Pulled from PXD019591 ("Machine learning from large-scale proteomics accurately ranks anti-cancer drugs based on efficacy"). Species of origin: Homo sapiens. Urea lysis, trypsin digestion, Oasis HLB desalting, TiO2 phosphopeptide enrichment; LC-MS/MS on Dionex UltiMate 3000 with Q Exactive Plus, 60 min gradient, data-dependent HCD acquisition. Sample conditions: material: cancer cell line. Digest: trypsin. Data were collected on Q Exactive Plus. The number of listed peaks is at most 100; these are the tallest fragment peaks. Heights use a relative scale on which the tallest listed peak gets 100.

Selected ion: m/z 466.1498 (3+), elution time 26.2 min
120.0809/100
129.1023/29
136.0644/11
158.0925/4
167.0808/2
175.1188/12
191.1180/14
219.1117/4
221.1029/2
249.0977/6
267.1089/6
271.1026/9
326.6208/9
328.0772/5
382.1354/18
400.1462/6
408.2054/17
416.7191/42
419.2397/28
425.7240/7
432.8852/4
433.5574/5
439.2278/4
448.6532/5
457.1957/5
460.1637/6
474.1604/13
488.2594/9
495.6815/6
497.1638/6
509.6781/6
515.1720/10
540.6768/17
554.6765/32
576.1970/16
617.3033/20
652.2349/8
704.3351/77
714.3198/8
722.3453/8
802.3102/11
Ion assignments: 271.1026 (y2 +HD) | 400.1462 (y3 +E) | 515.1720 (y4 +D) | 652.2349 (y5 +H) | 326.6208 (y5(2+)) | 448.6532 (y7(2+) +DE) | 219.1117 (b2 +FA) | 382.1354 (y3-H2O) | 497.1638 (y4-H2O) | 540.6768 (y9-H3PO4(2+)) | 576.1970 (y10-H3PO4(2+)) | 191.1180 (a2) | 249.0977 (internal EH-H2O) | 267.1089 (internal EH) | 120.0809 (imm(F))
Plausible peptides:
1. FAS[Phospho]DDEHDEHD | 99%
Calculated mass: 1395.4252 Da; Measured neutral mass: 1395.428 Da